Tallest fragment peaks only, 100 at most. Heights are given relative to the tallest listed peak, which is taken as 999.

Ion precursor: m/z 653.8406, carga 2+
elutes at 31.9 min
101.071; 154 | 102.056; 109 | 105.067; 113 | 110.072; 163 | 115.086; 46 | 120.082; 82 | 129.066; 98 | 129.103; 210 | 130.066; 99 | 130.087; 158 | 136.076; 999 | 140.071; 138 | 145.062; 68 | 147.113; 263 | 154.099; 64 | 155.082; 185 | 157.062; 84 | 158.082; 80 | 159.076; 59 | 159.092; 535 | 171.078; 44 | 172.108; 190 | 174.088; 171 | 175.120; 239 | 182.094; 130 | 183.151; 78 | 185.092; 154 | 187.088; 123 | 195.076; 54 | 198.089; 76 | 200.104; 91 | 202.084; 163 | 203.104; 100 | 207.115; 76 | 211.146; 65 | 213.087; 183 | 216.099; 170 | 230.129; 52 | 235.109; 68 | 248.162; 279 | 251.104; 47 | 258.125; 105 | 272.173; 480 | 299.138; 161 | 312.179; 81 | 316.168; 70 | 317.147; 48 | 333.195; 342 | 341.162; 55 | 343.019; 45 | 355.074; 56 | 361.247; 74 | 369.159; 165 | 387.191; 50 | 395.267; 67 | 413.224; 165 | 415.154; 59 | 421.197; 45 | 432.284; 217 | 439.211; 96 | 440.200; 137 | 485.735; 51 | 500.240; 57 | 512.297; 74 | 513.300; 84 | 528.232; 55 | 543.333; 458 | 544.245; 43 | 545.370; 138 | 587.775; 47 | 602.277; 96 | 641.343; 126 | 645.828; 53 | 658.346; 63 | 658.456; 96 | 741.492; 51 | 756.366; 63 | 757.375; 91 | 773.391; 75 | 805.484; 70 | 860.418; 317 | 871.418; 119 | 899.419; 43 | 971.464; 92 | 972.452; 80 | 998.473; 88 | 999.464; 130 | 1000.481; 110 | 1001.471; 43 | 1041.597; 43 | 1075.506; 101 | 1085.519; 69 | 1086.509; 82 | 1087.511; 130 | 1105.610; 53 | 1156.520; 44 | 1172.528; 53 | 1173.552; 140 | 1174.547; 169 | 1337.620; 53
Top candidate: NSGNEM(+15.99)IIAITK (prob. 0.90)
Molecular formula: C54H95N15O20S
Share of listed intensity explained: 17%
Source protein: Translation initiation factor IF-2, mitochondrial (IFM1, P25038)
Measured neutral mass: 1305.667 Da
Ions assigned:
- 102.056: E immonium
- 129.103: y(1)-H2O
- 130.087: y(1)-NH3
- 147.113: y(1)
- 174.088: a(2)
- 202.084: b(2)
- 248.162: y(2)
- 361.247: y(3)
- 432.284: y(4)
- 545.370: y(5)
- 658.456: y(6)
- 741.492: y(7)-CH4SO
- 805.484: y(7)
- 1041.597: y(10)-CH4SO
- 1105.610: y(10)
Further peaks fit a co-eluting peptide: QAWAYYSSGANDEVTHR [z=3] - y(1) 175.120, b(2) 200.104, y(2) 312.179, y(4) 512.297, y(5) 641.343, y(6) 756.366, y(9) 998.473

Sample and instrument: Species: Saccharomyces cerevisiae. enzyme=trypsin. Which fragmentation method? HCD.